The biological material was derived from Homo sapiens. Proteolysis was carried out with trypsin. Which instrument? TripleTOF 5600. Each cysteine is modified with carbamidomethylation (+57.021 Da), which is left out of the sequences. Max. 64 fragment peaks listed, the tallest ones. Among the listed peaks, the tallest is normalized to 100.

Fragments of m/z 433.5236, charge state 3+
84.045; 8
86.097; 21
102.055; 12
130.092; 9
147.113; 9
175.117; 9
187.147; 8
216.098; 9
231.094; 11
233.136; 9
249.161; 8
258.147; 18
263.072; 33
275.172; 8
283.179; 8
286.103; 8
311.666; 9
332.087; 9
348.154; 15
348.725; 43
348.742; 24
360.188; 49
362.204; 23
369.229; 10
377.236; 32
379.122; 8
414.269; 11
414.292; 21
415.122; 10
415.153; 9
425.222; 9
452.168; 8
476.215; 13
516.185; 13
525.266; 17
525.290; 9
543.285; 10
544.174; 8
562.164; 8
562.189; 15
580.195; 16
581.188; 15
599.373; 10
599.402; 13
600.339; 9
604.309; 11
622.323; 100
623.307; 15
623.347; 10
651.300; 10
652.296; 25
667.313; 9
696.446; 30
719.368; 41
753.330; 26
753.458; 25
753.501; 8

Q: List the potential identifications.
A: M[Oxidation]DSTEPPYSQK
Assignment confidence: secure

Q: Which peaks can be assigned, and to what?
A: immonium E-H2O = 84.045; immonium E = 102.055; y1 = 147.113; y2-NH3 = 258.147; b2 = 263.072; y2 = 275.172; b3-CH4SO = 286.103; y5(2+) = 311.666; b3-H2O = 332.087; PYS internal = 348.154; y6(2+) = 360.188; y3 = 362.204; PYSQ internal = 476.215; y4 = 525.266; b5-H2O = 562.189; b5 = 580.195; y5-H2O = 604.309; y5 = 622.323; y6 = 719.368

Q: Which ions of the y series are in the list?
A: y1, y2, y3, y4, y5 and y6.

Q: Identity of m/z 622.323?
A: m/z 622.323, ion y5, the last 5 residues (PYSQK), charge 1+.

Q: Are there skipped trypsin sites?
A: No missed cleavages.

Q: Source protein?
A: Elongation factor 1-alpha 1 (EEF1A1, P68104), residues 155 to 165; number of other genes with the same peptide: 1.